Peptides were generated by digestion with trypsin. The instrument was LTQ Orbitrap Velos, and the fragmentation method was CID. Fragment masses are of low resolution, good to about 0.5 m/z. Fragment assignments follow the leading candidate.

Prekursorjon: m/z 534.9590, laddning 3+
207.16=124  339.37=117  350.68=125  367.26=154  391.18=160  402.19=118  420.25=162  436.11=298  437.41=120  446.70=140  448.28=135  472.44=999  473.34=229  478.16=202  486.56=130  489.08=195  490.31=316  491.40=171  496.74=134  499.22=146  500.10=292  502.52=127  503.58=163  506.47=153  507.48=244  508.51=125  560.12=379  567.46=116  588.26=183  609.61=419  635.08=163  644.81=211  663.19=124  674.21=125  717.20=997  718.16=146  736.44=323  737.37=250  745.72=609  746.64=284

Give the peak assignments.
y3 at 391.18, y4 at 478.16, y7^2 at 446.70, y8^2 at 503.58, y9^2 at 560.12, y10^2 at 609.61, y11^2 at 644.81, y13^2 at 717.20, y14^2 at 745.72

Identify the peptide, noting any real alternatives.
1. LGSGAVLLNHYSPFK, 0.99

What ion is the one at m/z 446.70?
m/z 446.70 is assigned as y7^2, that is, the last 7 residues (NHYSPFK), charge 2+.

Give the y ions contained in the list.
y3, y4, y7, y8, y9, y10, y11, y13 and y14.

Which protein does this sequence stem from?
LLM class flavin-dependent oxidoreductase (JK351_02200, A0A8T5C7F0), residues 72 to 86 (other genes whose proteins hold it: 3).

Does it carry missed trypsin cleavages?
Zero missed sites.